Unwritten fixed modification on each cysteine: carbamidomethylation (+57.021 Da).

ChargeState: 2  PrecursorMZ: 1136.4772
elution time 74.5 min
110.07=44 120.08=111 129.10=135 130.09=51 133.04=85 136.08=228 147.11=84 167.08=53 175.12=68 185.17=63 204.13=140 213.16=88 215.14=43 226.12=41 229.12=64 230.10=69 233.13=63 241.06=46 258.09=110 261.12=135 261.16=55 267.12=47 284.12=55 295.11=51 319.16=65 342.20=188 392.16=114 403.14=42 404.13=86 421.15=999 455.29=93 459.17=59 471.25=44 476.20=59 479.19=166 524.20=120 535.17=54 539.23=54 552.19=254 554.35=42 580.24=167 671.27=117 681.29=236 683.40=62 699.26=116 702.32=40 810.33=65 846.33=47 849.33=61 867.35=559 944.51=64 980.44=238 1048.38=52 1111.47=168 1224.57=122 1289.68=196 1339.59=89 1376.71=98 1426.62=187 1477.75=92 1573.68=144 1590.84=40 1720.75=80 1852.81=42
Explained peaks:
* 147.11 = y1 +K
* 204.13 = y2 +G
* 319.16 = y3 +D
* 479.19 = y4 +C
* 580.24 = y5 +T
* 681.29 = y6 +T
* 810.33 = y7 +E
* 867.35 = y8 +G
* 980.44 = y9 +I
* 1111.47 = y10 +M
* 1224.57 = y11 +L
* 1339.59 = y12 +D
* 1426.62 = y13 +S
* 1573.68 = y14 +F
* 1720.75 = y15 +F
* 258.09 = b2 +CP
* 421.15 = b3 +Y
* 552.19 = b4 +M
* 699.26 = b5 +F
* 846.33 = b6 +F
* 1048.38 = b8 +SD
* 129.10 = y1-18
* 130.09 = y1-17
* 849.33 = y8-18
* 403.14 = b3-18
* 133.04 = a1
* 230.10 = a2
* 524.20 = a4
* 671.27 = a5
* 229.12 = int(DL)
* 233.13 = int(PY-28)
* 261.12 = int(PY)
* 267.12 = int(YM-28)
* 295.11 = int(YM)
* 392.16 = int(PYM)
* 120.08 = immonium F
* 136.08 = immonium Y
Best candidate: CPYMFFSDLMIGETTCDGK 0.99
Modifications: only the fixed ones | Chemical formula: C98H146N22O32S4 | Precursor error: +1.9 ppm | Cleavages seen: 17 of 18 | Precursor neutral mass: 2270.940 Da | Order not fixed by the main ion series: C1-P2
Looks chimeric with: IVEIVELTSPTFGGVNLEDIK [z=2] - b2 213.16, b3 342.20, b4 455.29, b5 554.35, b6 683.40, y9 944.51, y12 1289.68, y13 1376.71, y14 1477.75, y15 1590.84

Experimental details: Enzymatic digestion was performed using trypsin. Instrument used: Orbitrap Exploris 480. Fragmentation used: HCD.